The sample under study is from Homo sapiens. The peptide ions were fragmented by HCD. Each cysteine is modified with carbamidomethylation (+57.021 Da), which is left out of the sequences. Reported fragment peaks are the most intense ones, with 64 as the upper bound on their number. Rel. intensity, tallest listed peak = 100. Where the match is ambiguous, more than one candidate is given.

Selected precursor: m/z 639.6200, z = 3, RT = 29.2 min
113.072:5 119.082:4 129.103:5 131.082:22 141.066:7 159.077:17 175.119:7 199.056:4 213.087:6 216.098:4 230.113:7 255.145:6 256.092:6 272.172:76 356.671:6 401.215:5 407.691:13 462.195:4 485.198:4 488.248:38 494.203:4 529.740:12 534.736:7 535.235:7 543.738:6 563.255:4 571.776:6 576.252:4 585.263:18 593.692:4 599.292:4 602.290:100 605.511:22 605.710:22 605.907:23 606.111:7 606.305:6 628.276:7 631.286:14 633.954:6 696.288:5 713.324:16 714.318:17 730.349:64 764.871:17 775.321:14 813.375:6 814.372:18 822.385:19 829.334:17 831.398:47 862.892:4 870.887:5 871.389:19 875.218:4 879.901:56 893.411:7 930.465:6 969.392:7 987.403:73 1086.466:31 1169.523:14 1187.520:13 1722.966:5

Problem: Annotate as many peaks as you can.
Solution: 602.290 y5, 272.172 y2, 987.403 b9, 730.349 y6, 879.901 y15 2+, 831.398 y7, 488.248 y4, 1086.466 b10, 131.082 a2, 822.385 y14 2+, 871.389 y15-NH3 2+, 585.263 y5-NH3, 814.372 y7-NH3, 764.871 y13 2+, 159.077 b2, 713.324 y6-NH3, 775.321 b7, 407.691 y7-NH3 2+, 1187.520 b11, 141.066 b2-H2O, 969.392 b9-H2O, 230.113 int. TQ, 535.235 b10-H2O 2+ isotope, 175.119 y1, 534.736 b10-H2O 2+, 543.738 b10 2+, 213.087 int. PD, 255.145 y2-NH3, 633.954 p-NH3 3+, 571.776 y10 2+, 930.465 y8, 256.092 b3-H2O, 356.671 y6-H2O 2+, 401.215 y3, 870.887 y15-H2O 2+, 494.203 b9 2+, 485.198 b9-H2O 2+

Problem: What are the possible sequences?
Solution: GTDDERTPDVTQNSEPR - probable, 90%

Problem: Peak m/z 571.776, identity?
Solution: What appears at m/z 571.776 is y10 2+, namely the last 10 residues (PDVTQNSEPR), charge 2+.

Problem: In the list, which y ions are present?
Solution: y1, y2, y3, y4, y5, y6, y7, y8, y10, y13, y14 and y15.

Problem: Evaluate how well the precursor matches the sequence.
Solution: The m/z should be 639.6242 in theory, so the error is -6.6 ppm.